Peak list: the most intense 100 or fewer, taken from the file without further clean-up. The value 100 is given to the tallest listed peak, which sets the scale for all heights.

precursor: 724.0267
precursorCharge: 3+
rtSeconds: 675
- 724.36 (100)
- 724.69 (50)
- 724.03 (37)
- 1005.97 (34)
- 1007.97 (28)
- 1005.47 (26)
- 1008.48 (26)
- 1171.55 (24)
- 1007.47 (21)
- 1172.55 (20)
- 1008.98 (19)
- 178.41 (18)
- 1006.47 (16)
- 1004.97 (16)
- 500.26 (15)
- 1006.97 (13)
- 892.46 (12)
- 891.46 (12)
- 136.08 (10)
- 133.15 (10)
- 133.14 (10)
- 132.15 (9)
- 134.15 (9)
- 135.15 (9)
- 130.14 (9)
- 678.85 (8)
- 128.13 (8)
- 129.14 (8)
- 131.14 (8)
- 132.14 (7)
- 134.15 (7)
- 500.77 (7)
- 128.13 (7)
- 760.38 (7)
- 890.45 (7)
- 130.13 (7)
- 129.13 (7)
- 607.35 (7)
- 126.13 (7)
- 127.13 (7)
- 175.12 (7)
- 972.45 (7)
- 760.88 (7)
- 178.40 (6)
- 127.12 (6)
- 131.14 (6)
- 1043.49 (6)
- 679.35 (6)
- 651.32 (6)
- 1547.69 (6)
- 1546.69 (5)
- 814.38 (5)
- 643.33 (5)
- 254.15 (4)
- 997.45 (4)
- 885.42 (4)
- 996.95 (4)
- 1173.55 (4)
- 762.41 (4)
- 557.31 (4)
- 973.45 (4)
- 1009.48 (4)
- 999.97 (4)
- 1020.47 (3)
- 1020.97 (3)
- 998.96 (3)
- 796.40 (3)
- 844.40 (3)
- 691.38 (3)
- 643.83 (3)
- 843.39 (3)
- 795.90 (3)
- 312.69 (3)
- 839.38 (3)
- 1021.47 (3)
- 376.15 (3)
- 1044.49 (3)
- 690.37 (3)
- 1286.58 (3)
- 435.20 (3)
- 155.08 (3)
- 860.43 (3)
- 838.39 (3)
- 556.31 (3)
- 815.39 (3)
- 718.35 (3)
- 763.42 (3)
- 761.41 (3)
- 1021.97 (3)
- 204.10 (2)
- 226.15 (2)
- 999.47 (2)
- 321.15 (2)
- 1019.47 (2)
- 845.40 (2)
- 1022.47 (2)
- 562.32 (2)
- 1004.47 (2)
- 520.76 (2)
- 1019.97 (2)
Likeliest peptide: (+304.21)-YRPYDGAASAYAQNYR
Match confidence: confident, 99%
Other possibilities: none close
Formula: C91[13C]7H141N25[15N]2O29
Calculated mass: 2169.0564 Da
Protein match: Protein transport protein Sec16A (SEC16A, O15027)
Organism: Homo sapiens
Residues whose order the peaks leave open: Y1-R2, P3-Y4, G6-A7, Q13-Y15
Assigned peaks:
  126.13 reporter ion
  127.12 reporter ion
  127.13 reporter ion
  128.13 reporter ion
  128.13 reporter ion
  129.13 reporter ion
  129.14 reporter ion
  130.13 reporter ion
  130.14 reporter ion
  131.14 reporter ion
  131.14 reporter ion
  132.14 reporter ion
  132.15 reporter ion
  133.14 reporter ion
  133.15 reporter ion
  134.15 reporter ion
  134.15 reporter ion
  135.15 reporter ion
  136.08 imm(Y)
  175.12 y(1)
  312.69 b(2)^2+
  321.15 y(2)-17
  376.15 int. PYD
  435.20 y(3)-17
  500.26 b(5)^2+
  500.77 b(5)^2+ isotope
  607.35 b(2)-17
  643.33 b(9)^2+
  643.83 b(9)^2+ isotope
  651.32 y(5)
  678.85 b(10)^2+
  679.35 b(10)^2+ isotope
  718.35 precursor-17^3+
  724.03 precursor^3+
  760.38 b(11)^2+
  760.88 b(11)^2+ isotope
  795.90 b(12)^2+
  796.40 b(12)^2+ isotope
  814.38 y(6)
  815.39 y(6) isotope
  885.42 y(7)
  972.45 y(8)
  973.45 y(8) isotope
  1043.49 y(9)
  1044.49 y(9) isotope
  1171.55 y(11)
  1172.55 y(11) isotope
  1173.55 y(11) 2nd isotope
  1286.58 y(12)
  1546.69 y(14)
  1547.69 y(14) isotope

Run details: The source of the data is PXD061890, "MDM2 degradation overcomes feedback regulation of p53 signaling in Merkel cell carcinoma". The sample was prepared from Homo sapiens. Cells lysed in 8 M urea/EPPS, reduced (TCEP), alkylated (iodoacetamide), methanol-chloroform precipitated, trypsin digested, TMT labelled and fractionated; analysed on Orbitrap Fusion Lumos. The proteins were cleaved with trypsin. Instrument: Orbitrap Fusion Lumos (fragmentation by HCD).